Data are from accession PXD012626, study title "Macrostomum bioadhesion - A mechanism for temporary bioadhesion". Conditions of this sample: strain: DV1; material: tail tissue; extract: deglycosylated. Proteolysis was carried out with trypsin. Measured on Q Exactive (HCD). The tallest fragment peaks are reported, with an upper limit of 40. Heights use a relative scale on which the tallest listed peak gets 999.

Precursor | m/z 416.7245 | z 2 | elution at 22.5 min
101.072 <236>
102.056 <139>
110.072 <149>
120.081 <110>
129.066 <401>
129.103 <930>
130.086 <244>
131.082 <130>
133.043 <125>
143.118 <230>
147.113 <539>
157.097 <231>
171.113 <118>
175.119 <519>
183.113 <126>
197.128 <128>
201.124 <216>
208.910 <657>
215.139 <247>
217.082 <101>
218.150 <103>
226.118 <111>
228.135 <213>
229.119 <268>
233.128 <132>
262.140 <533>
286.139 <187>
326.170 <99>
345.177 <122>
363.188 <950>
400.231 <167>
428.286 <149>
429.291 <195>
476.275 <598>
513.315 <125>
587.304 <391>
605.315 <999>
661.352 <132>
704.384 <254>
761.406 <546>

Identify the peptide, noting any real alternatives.
AGVEITDK (prob. 99%)

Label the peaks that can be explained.
a2 101.072; imm E 102.056; b2 129.066; y1-H2O 129.103; y1-NH3 130.086; y1 147.113; GV internal 157.097; IT-H2O internal 197.128; VE-CO internal 201.124; IT internal 215.139; TD internal 217.082; b3 228.135; VE internal 229.119; y2 262.140; GVE internal 286.139; y3-H2O 345.177; y3 363.188; y4 476.275; y5-H2O 587.304; y5 605.315; y6 704.384; y7 761.406

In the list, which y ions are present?
y1, y2, y3, y4, y5, y6 and y7.

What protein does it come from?
superoxide dismutase (A0A1I8GP50), residues 94 to 101 (not unique: other genes encoding it, 3).

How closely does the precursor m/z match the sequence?
The theoretical value, m/z 416.7242, yields a relative error of +0.8 ppm.

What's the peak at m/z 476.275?
m/z 476.275 is assigned as y4, that is, the last 4 residues (ITDK), charge 1+.